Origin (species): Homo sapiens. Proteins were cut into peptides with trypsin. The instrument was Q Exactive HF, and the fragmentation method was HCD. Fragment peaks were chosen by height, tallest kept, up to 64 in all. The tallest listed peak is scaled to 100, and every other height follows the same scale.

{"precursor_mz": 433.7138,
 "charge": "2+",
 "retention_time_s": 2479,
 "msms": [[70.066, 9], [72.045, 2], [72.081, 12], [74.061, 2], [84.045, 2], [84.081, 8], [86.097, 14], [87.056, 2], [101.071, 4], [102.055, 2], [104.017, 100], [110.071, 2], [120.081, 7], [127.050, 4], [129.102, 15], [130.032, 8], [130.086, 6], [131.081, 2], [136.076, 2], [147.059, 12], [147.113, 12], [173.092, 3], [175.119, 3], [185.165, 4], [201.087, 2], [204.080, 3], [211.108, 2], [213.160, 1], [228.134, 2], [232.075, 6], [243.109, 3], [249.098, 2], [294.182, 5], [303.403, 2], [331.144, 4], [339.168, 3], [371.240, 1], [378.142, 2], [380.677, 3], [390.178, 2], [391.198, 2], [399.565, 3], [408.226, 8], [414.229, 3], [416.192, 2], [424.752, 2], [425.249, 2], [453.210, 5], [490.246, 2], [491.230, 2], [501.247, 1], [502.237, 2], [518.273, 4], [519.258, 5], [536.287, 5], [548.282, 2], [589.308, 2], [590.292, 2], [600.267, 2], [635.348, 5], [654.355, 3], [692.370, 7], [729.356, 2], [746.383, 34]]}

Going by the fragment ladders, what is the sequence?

From precursor m/z 433.7138 and charge 2+, the neutral mass comes to 865.413 Da.

y-ion ladder, read starting at the C-terminus, from H2O plus a proton (19.018):
y1 147.113: +128.095 = K
y2 294.182: +147.069 = F
y3 408.226: +114.044 = N
y4 536.287: +128.061 = Q
y5 635.348: +99.061 = V
y6 692.370: +57.022 = G
Last y -> MH+ (whole peptide): 174.05 = C(+71.04)

b ions read from the N-terminal end; the starting point is a proton (1.007):
b2 232.075: +231.068 = possibly C(+71.04) + G
b3 331.144: +99.069 = V

It matches C[Propionamide]GVQNFK, which is 865.412 Da by calculation.

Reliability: 99%
Identified fragments:
147.113,y1 +K
294.182,y2 +F
408.226,y3 +N
536.287,y4 +Q
635.348,y5 +V
692.370,y6 +G
232.075,b2 +C[Propionamide]G
331.144,b3 +V
129.102,y1-18
130.086,y1-17
391.198,y3-17
518.273,y4-18
519.258,y4-17
147.059,a1
204.080,a2
390.178,QNF internal
72.081,imm(V)
84.045,imm(Q-17)
84.081,imm(K-17)
87.056,imm(N)
101.071,imm(Q)
120.081,imm(F)